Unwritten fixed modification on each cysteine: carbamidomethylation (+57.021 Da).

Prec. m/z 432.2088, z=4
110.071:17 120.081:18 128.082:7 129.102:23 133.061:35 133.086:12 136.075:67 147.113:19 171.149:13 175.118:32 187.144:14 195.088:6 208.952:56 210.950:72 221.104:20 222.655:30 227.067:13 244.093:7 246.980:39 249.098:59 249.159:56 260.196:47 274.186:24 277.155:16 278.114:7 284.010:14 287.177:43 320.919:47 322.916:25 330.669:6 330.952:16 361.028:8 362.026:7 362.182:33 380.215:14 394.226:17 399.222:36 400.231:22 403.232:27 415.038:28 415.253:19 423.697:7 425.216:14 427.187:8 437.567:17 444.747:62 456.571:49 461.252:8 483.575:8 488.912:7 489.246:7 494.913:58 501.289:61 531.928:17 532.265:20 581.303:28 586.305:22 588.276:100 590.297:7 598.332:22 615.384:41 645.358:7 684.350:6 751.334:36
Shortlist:
1. DQDGDGHITVDELRR (confidence 0.99)
Modified residues: none
Elemental formula: C69H112N24O28
Monoisotopic mass: 1724.8078 Da
Source protein: Calmodulin-like protein 5 (CALML5, Q9NZT1)
Species: Homo sapiens
Observed mass: 1724.806 Da
Fragment matches:
imm. H	110.071
y1	175.118
y3(2+)	222.655
b2-NH3	227.067
b2	244.093
y4(2+)	287.177
y9(3+)	380.215
y6(2+)	394.226
y10(3+)	399.222
y11(3+)	437.567
y7(2+)	444.747
y12(3+)	456.571
y13(3+)	494.913
y8(2+)	501.289
y10(2+)	598.332
y12(2+)	684.350

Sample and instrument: Sampled organism(s): Homo sapiens. Fragmentation technique: HCD.